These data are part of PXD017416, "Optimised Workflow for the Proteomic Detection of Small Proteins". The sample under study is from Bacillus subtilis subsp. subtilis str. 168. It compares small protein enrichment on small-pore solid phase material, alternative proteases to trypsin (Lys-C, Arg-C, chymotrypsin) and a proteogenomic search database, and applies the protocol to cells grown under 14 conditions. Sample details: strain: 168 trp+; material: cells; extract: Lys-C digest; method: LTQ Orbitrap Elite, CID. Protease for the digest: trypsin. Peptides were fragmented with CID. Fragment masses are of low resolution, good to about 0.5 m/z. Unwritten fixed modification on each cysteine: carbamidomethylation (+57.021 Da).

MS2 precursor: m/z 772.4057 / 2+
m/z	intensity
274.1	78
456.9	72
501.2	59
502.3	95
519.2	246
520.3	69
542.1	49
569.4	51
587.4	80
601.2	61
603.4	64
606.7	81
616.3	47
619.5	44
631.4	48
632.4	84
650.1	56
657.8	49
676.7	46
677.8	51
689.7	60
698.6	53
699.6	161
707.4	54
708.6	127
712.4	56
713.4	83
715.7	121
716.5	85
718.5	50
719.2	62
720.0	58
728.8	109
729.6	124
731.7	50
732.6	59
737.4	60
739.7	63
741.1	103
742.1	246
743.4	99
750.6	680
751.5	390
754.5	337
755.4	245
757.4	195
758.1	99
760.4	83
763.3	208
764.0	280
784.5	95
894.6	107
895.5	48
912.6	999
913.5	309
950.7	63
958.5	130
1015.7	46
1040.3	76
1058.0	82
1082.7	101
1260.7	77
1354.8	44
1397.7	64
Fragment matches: y4 (603.4), y5 (716.5), y7 (912.6), y7++ (456.9), y9 (1082.7), y9++ (542.1), y11++ (650.1), y12++ (715.7), b5 (519.2), b6 (632.4), b11 (1260.7), b12 (1397.7), b12++ (699.6), b5-H2O (501.2), precursor-H2O++ (763.3), b5 iso1 (520.3), y7 iso1 (913.5)
Best match: [+43.0058]-AMSEGIPVIRYHK
ID confidence: 0.90
PTMs: carbamylation on the N-terminus | Formula: C68H110N20O19S | Mass error: -0.5 ppm | Bond coverage: 9 of 12 | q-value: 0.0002 | Source protein: UDP-N-acetylmuramate--L-alanine ligase (murC, P40778) | Residues: 80-92 | Species: Bacillus subtilis | Precursor neutral mass: 1542.797 Da | Stretches of unproven order: S3-E4, P7-V8, R10-Y11